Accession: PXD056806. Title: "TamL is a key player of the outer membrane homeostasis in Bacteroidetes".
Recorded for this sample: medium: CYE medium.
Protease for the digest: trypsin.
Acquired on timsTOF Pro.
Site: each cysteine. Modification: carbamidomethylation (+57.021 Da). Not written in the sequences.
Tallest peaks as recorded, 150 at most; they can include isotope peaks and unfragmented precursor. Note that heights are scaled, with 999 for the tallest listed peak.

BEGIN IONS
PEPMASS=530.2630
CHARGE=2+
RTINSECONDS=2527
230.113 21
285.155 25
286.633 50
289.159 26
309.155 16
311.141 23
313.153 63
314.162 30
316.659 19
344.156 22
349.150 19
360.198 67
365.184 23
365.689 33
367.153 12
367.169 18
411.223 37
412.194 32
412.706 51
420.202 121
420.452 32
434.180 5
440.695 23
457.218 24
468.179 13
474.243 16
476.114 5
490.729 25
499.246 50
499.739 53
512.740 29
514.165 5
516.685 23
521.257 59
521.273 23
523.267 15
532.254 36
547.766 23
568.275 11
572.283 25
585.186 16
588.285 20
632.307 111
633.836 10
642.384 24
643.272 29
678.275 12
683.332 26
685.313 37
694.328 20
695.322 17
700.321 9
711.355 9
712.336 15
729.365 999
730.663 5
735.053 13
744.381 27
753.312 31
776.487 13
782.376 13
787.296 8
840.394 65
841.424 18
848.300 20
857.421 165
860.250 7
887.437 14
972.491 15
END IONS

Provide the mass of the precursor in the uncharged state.
1058.511 Da [(m/z − 1.00728) × 2].

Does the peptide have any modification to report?
Negative.

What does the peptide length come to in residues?
Peptide length = 11 residues.

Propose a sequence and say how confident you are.
- TTQPTGNAGGR 99%

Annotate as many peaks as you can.
y3	289.159
y4	360.198
y5	474.243
y7	632.307
y7^2	316.659
y8	729.365
y8^2	365.184
y9	857.421
b7	700.321
y5-17	457.218
y8-18	711.355
y8-17	712.336
y9-17	840.394
y9-18^2	420.202
b3-18	313.153
b6-18	568.275
parent-18^2	521.257
internal TQ	230.113
internal TGNA	344.156

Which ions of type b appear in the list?
b7.

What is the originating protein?
Superoxide dismutase [Cu-Zn] (SAMN05444388_102317, A0A1M6XA51), residues 157 to 167; the same sequence is also encoded elsewhere (other genes: 1).